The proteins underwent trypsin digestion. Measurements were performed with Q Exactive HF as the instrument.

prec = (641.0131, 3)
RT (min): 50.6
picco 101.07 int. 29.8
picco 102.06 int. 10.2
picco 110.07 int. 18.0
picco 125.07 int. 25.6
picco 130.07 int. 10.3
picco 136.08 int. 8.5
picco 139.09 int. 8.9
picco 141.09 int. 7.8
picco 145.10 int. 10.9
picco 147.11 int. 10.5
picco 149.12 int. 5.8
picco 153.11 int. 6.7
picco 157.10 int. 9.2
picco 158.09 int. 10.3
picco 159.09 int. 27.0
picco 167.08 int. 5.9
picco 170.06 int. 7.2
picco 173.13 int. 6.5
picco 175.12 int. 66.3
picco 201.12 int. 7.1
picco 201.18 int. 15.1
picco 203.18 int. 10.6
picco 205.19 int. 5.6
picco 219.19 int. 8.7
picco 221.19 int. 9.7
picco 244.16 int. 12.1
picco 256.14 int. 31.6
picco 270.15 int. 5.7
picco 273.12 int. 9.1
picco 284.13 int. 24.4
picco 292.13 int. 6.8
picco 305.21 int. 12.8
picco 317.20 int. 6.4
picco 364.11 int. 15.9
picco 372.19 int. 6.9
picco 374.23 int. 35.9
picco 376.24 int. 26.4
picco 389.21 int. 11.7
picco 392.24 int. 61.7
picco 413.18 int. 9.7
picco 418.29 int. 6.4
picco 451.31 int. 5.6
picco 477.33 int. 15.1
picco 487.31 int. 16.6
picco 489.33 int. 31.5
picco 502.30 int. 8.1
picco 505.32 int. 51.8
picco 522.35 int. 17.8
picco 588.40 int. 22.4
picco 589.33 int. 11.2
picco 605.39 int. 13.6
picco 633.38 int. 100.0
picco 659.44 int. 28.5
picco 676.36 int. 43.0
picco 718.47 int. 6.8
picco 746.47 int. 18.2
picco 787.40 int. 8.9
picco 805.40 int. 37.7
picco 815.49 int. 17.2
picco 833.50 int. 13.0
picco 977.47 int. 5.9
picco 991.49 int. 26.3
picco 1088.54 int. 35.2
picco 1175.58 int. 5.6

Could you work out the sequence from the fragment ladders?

Precursor m/z 641.0131, charge 3+, neutral mass 1920.017 Da.

y ions, from the C-terminus, starting at water plus a proton (19.018):
y1 175.12: +156.10 = R
y3 389.21: +214.09 = perhaps D + V (order unknown)
y4 502.30: +113.09 = L/I
y5 589.33: +87.03 = S
y6 676.36: +87.03 = S
y7 805.40: +129.04 = E
y8 991.49: +186.09 = W
y9 1088.54: +97.05 = P
y10 1175.58: +87.04 = S
Interval from the last y ion to the full peptide (MH+): 745.44 = a stretch that the mass alone does not identify

For the b series, read from the N-terminus and start from a proton (1.007):
b1 392.24: +391.23 = S with the terminal +304.21
b2 505.32: +113.08 = L/I
b3 633.38: +128.06 = Q
b4 746.47: +113.09 = L/I
b5 833.50: +87.03 = S

Combined: [iTRAQ8plex]-SLQLSPWESSL<214.09>R. These steps give only the mass of each gap. Read L as L or I.

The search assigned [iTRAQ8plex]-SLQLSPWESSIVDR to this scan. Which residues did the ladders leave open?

Gap 214.09 -> VD (214.095)
The whole peptide comes to 1920.026 Da, against 1920.017 measured.

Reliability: 99%
Marked peaks: 175.12 (y1), 389.21 (y3), 502.30 (y4), 589.33 (y5), 676.36 (y6), 805.40 (y7), 991.49 (y8), 1088.54 (y9), 1175.58 (y10), 392.24 (b1), 505.32 (b2), 633.38 (b3), 746.47 (b4), 833.50 (b5), 158.09 (y1-NH3), 273.12 (y2-NH3), 372.19 (y3-NH3), 787.40 (y7-H2O), 487.31 (b2-H2O), 815.49 (b5-H2O), 477.33 (a2), 605.39 (a3), 173.13 (int LS-CO), 201.12 (int LS), 413.18 (int PWE), 101.07 (immonium Q), 102.06 (immonium E), 159.09 (immonium W)